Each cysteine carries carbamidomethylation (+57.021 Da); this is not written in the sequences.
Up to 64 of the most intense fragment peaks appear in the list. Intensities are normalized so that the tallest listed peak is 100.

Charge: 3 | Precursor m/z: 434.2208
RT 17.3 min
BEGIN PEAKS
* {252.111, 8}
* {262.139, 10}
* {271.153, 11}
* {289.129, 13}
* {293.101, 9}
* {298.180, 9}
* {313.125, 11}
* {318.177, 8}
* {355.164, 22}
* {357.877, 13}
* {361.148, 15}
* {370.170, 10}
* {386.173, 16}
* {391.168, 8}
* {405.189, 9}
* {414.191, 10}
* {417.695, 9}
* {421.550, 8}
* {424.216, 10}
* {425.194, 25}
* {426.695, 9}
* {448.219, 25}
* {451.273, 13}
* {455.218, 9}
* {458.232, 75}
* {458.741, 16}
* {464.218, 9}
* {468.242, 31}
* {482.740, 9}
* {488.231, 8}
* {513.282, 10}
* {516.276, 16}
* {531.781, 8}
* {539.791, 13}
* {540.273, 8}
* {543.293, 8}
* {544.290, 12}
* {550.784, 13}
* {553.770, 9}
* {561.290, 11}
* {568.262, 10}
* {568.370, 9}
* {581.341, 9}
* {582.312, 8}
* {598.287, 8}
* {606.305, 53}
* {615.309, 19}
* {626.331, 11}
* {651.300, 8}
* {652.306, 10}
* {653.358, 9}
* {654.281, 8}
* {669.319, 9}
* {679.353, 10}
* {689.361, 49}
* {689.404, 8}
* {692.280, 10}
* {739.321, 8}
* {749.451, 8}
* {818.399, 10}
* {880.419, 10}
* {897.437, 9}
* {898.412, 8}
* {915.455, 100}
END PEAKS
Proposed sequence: AEGKPEQIWDK
Confidence: 99%
Mods: none
Elemental formula: C58H89N15O19
Calculated monoisotopic mass: 1299.6459 Da
Error: -4.1 ppm
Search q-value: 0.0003
Order not fixed by the main ion series: G3-K4, Q7-I8, D10-K11
Annotation:
- 262.139: y2
- 448.219: y3
- 689.361: y5
- 818.399: y6
- 915.455: y7
- 458.232: y7^2
- 550.784: y9^2
- 615.309: y10^2
- 543.293: y4-H2O
- 897.437: y7-H2O
- 606.305: y10-H2O^2
- 468.242: PEQI internal

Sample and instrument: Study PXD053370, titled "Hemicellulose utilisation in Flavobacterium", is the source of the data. The sample analysed here came from Flavobacterium sp. F52. Sample details: strain: DSM2064 (UW101); material: whole cells; medium: minimal A medium with xyloglucan. For digestion, trypsin was used. Data were collected on Orbitrap Fusion.